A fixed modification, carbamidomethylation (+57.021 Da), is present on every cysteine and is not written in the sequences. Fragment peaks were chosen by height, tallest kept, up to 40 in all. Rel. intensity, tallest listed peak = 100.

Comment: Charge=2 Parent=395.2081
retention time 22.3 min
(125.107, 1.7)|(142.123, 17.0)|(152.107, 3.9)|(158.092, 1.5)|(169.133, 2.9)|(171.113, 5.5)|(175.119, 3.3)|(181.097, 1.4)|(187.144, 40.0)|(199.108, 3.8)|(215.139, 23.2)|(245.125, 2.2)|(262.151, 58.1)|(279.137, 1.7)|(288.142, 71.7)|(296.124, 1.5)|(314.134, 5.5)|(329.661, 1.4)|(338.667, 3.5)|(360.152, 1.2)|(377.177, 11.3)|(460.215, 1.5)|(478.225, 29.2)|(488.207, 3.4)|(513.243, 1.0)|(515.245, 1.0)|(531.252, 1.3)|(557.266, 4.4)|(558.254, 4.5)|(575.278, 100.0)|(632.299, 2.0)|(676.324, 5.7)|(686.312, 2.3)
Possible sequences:
1. ITPTDSR (confident, 99%)
PTMs: none
Molecular formula: C32H56N10O13
Precursor mass error: -1.5 ppm
Bonds covered: 6 of 6
Neutral mass: 788.402 Da
What each peak is:
575.278,y5
288.142,y5^2+
262.151,y2
187.144,a2
478.225,y4
215.139,b2
377.177,y3
676.324,y6
171.113,internal-TP-CO
314.134,internal-PTD
558.254,y5-NH3
557.266,y5-H2O
199.108,internal-TP
338.667,y6^2+
175.119,y1
245.125,y2-NH3
279.137,y5-H2O^2+
158.092,y1-NH3
460.215,y4-H2O
296.124,internal-PTD-H2O
329.661,y6-H2O^2+
181.097,internal-TP-H2O
360.152,y3-NH3

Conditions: The sample under study is from Homo sapiens. For digestion, trypsin was used. The method of fragmentation was HCD.